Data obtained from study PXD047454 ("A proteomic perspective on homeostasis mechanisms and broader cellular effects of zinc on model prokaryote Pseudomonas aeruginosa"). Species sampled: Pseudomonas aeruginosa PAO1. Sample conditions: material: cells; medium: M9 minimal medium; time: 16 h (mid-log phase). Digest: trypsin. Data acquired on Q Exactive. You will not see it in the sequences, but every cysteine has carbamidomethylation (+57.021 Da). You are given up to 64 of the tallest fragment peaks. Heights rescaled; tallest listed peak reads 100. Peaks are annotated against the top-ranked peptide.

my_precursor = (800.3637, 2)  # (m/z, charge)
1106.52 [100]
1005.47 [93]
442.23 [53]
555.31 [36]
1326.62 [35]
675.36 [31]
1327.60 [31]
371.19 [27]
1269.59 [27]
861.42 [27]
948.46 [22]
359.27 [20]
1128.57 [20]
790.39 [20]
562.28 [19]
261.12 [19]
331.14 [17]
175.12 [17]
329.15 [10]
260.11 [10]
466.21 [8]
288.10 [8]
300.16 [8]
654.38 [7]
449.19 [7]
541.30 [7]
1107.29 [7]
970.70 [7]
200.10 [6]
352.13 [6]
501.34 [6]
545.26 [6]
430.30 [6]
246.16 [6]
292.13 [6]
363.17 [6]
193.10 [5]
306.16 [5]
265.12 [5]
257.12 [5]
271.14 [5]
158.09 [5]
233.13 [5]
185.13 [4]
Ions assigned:
- y1 +R, 175.12
- y2 +M, 306.16
- y4 +QQ, 562.28
- y5 +I, 675.36
- y6 +D, 790.39
- y7 +A, 861.42
- y8 +S, 948.46
- y9 +G, 1005.47
- y10 +T, 1106.52
- y11 +Y, 1269.59
- y12 +G, 1326.62
- b4, 331.14
- y1-NH3, 158.09
- y8-NH3 2+, 466.21
- internal QM, 260.11
- internal YT, 265.12
- internal ADI, 300.16
- internal MGY, 352.13
Best hit: AAMGYTGSADIQQMR
Conf.: high, 99%
Alternative assignments: none close
Modifications: none
Calculated mass: 1598.7181 Da
Matched intensity: 58%
Cleavages seen: 11 of 14
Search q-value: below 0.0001
Source protein: Inosine-5'-monophosphate dehydrogenase (guaB, Q9HXM5)
Residues: 442-456
Protein's organism: Pseudomonas aeruginosa